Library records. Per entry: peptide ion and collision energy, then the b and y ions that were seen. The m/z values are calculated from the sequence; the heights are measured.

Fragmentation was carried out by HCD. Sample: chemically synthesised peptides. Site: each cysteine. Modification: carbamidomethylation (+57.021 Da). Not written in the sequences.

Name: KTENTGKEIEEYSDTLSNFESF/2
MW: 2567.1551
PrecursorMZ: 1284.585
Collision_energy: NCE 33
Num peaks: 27
166.0863 739 y1
230.1499 220 b2
253.1183 999 y2
359.1925 260 b3
382.1609 300 y3
473.2354 260 b4
529.2293 210 y4
574.2831 350 b5
630.3093 160 b11²⁺
631.3046 370 b6
643.2722 130 y5
711.8410 210 b12²⁺
730.3043 200 y6
755.3570 150 b13²⁺
759.3995 979 b7
812.8705 579 b14²⁺
843.3883 120 y7
863.3943 539 b15²⁺
888.4421 829 b8
919.9363 230 b16²⁺
963.4524 230 b17²⁺
1001.5262 979 b9
1020.4738 310 b18²⁺
1094.0081 140 b19²⁺
1130.5688 699 b10
1259.6113 470 b11
1422.6747 240 b12

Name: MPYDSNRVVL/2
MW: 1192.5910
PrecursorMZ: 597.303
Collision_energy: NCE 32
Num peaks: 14
132.1019 80 y1
229.1005 70 b2
231.1703 50 y2
392.1638 90 b3
432.6871 80 b7²⁺
482.2213 50 b8²⁺
507.1908 20 b4
531.7825 480 y9²⁺
600.3828 80 y5
687.4148 460 y6
802.4418 819 y7
963.4353 40 b8
965.5051 999 y8
1062.5579 669 y9

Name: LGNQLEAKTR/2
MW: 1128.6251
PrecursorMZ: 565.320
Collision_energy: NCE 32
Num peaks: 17
171.1128 120 b2
175.1190 250 y1
276.1666 200 y2
285.1557 200 b3
359.2163 30 y6²⁺
404.2616 150 y3
413.2143 220 b4
423.2456 80 y7²⁺
475.2987 450 y4
480.2671 370 y8²⁺
508.7778 629 y9²⁺
526.2984 50 b5
604.3413 979 y5
717.4254 999 y6
845.4839 370 y7
959.5269 120 y8
1016.5483 230 y9

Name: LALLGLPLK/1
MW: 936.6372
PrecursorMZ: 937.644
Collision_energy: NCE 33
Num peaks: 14
147.1128 140 y1
185.1284 90 b2
260.1969 80 y2
298.2125 150 b3
357.2496 999 y3
411.2966 20 b4
468.3181 410 b5
470.3337 90 y4
527.3552 140 y5
581.4021 60 b6
640.4392 80 y6
678.4549 20 b7
753.5233 60 y7
824.5604 20 y8

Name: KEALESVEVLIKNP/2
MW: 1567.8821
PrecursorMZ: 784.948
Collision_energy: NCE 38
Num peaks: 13
116.0706 940 y1
230.1135 411 y2
258.1448 176 b2
329.1819 176 b3
358.2085 294 y3
442.2660 352 b4
571.3086 470 b5
658.3406 352 b6
757.4091 411 b7
886.4517 999 b8
985.5201 999 b9
1098.6041 587 b10
1211.6882 176 b11

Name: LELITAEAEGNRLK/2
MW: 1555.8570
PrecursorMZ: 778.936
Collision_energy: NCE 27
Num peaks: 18
147.1128 105 y1
243.1339 526 b2
356.2180 789 b3
469.3021 158 b4
544.7884 105 y10²⁺
570.3497 105 b5
587.3624 263 y5
601.3304 263 y11²⁺
657.8724 579 y12²⁺
716.4050 158 y6
722.3937 105 y13²⁺
770.4294 263 b7
787.4421 315 y7
916.4847 421 y8
987.5218 526 y9
1088.5695 999 y10
1201.6536 210 y11
1314.7375 105 y12

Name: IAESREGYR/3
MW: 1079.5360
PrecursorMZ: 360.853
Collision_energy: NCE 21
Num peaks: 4
185.1284 30 b2
384.1934 80 y6²⁺
448.7147 360 y7²⁺
484.2332 999 y8²⁺

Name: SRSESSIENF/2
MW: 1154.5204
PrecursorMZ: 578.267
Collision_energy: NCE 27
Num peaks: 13
166.0863 460 y1
244.1404 20 b2
280.1292 250 y2
374.1852 40 b7²⁺
409.1718 50 y3
438.7065 80 b8²⁺
460.2150 60 b4
495.7280 30 b9²⁺
547.2471 80 b5
634.2791 340 b6
747.3632 669 b7
876.4058 999 b8
990.4487 330 b9

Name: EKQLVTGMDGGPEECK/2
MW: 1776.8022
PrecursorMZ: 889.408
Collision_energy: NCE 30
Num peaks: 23
147.1128 32 y1
258.1448 143 b2
307.1435 206 y2
386.2034 254 b3
436.1860 79 y3
499.2875 143 b4
598.3559 174 b5
662.2814 111 y5
699.4036 63 b6
719.3029 63 y6
760.8396 48 y14²⁺
776.3243 412 y7
824.8871 63 y15²⁺
887.4655 32 b8
891.3513 206 y8
1002.4924 95 b9
1022.3918 95 y9
1079.4132 476 y10
1180.4609 999 y11
1279.5293 428 y12
1392.6134 222 y13
1471.6733 48 b14
1520.6720 79 y14

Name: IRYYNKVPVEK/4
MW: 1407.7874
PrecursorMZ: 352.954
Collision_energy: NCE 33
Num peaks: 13
147.1128 999 y1
236.6419 193 y4²⁺
270.1924 636 b2
276.1554 545 y2
375.2238 340 y3
419.7321 79 b6²⁺
433.2558 284 b3
469.2664 318 b7²⁺
472.2766 954 y4
571.3450 159 y5
596.3191 216 b4
710.3621 375 b5
838.4570 340 b6

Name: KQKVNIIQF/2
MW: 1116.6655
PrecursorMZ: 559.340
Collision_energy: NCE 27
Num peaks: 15
166.0863 140 y1
257.1608 40 b2
294.1448 539 y2
356.2292 100 b6²⁺
385.2558 50 b3
407.2289 100 y3
412.7713 170 b7²⁺
476.8005 480 b8²⁺
484.3242 70 b4
598.3671 60 b5
711.4512 320 b6
824.5353 999 b7
861.5193 90 y7
952.5938 90 b8
989.5778 110 y8

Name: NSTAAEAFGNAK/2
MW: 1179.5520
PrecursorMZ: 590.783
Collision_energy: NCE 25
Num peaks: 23
147.1128 30 y1
202.0822 539 b2
218.1499 60 y2
303.1299 120 b3
332.1928 50 y3
374.1670 120 b4
389.2143 200 y4
404.2034 20 y8²⁺
439.7220 20 y9²⁺
445.2041 80 b5
490.2458 100 y10²⁺
533.7618 30 y11²⁺
536.2827 310 y5
574.2467 50 b6
607.3198 470 y6
645.2839 30 b7
736.3624 609 y7
792.3522 20 b8
807.3995 999 y8
878.4366 999 y9
979.4843 679 y10
1034.4537 20 b11
1066.5164 30 y11

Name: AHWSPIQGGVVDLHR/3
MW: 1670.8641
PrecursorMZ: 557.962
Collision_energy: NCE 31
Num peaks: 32
175.1190 170 y1
209.1033 440 b2
270.6481 30 y4²⁺
290.1373 100 b5²⁺
312.1779 100 y2
320.1823 140 y5²⁺
346.6794 30 b6²⁺
369.7165 30 y6²⁺
395.1826 260 b3
398.2272 40 y7²⁺
410.7086 40 b7²⁺
425.2619 400 y3
426.7379 70 y8²⁺
467.7301 50 b9²⁺
482.2146 470 b4
490.7672 60 y9²⁺
540.2889 500 y4
579.2674 270 b5
595.8356 160 y11²⁺
639.3573 789 y5
692.3515 370 b6
732.3913 20 y13²⁺
738.4257 150 y6
795.4471 230 y7
820.4100 60 b7
852.4686 999 y8
877.4315 40 b8
934.4530 230 b9
980.5272 300 y9
1033.5214 60 b10
1093.6113 20 y10
1190.6641 30 y11